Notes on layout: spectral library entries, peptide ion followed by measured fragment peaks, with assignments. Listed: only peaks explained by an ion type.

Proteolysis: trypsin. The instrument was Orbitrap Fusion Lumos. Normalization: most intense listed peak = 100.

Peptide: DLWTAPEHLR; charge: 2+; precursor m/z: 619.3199
110.071	4	imm(H)
159.091	87	imm(W)
175.119	23	y1
201.123	36	a2
229.118	10	b2
260.138	3	internal WT-CO
270.124	8	internal WT-H2O
288.135	5	internal WT
288.201	3	y2
408.234	3	y3-NH3
412.221	2	y7++
415.196	6	b3
425.261	27	y3
498.233	8	b4-H2O
516.242	4	b4
554.300	4	y4
634.332	5	y5-NH3
651.356	100	y5
722.393	59	y6
823.440	98	y7
991.507	4	y8-H2O
992.495	21	y8-NH3
1009.520	37	y8
Confidence: near certain

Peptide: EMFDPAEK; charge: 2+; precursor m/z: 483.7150
102.055	3	a1
104.053	3	imm(M)
120.081	42	imm(F)
129.102	6	y1-H2O
130.086	5	y1-NH3
147.113	9	y1
233.095	14	a2
243.079	3	b2-H2O
258.145	11	y2-H2O
276.155	13	y2
298.140	15	internal PAE
347.192	9	y3
390.146	3	b3-H2O
413.166	3	internal DPAE
426.233	5	y4-H2O
444.245	100	y4
559.273	14	y5
706.340	23	y6
Confidence: near certain

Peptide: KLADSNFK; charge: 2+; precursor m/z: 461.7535
101.107	6	a1
120.081	17	imm(F)
129.102	100	y1-H2O
130.086	12	y1-NH3
147.113	18	y1
187.071	3	internal AD
202.082	6	internal SN
214.191	3	a2
224.175	6	b2-H2O
225.159	6	b2-NH3
242.185	4	b2
294.181	18	y2
300.154	3	internal LAD
317.110	3	internal DSN
388.143	5	internal ADSN
391.196	5	y3-NH3
408.223	8	y3
428.251	4	b4
478.229	5	y4-NH3
495.255	33	y4
593.255	3	y5-NH3
610.282	18	y5
612.299	6	b6-NH3
629.325	4	b6
663.311	3	y6-H2O
664.297	5	y6-NH3
681.319	88	y6
776.387	4	b7
777.378	5	y7-NH3
794.403	67	y7
Confidence: near certain

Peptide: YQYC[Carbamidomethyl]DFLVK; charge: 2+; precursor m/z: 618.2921
129.102	4	y1-H2O
130.086	5	y1-NH3
136.076	100	imm(Y)
147.113	11	y1
246.181	9	y2
264.134	4	a2
275.102	13	b2-NH3
292.129	25	b2
359.265	7	y3
376.186	5	internal DFL
423.132	12	internal C[Carbamidomethyl]DF
439.128	14	internal YC[Carbamidomethyl]D
506.334	11	y4
536.216	9	internal C[Carbamidomethyl]DFL
586.196	8	internal YC[Carbamidomethyl]DF
621.360	9	y5
781.392	17	y6
944.454	48	y7
1054.501	11	y8-H2O
1055.486	13	y8-NH3
1072.513	4	y8
Confidence: near certain

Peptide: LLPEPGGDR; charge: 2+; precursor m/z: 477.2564
102.054	1	imm(E)
155.081	2	internal PG
175.119	17	y1
199.107	22	internal PE-CO
199.180	24	a2
227.102	24	internal PE
227.175	4	b2
404.188	3	y4
468.741	2	p-NH3++
484.214	4	y5-NH3
501.241	100	y5
612.268	2	y6-H2O
630.283	7	y6
727.336	61	y7
840.416	4	y8
Confidence: near certain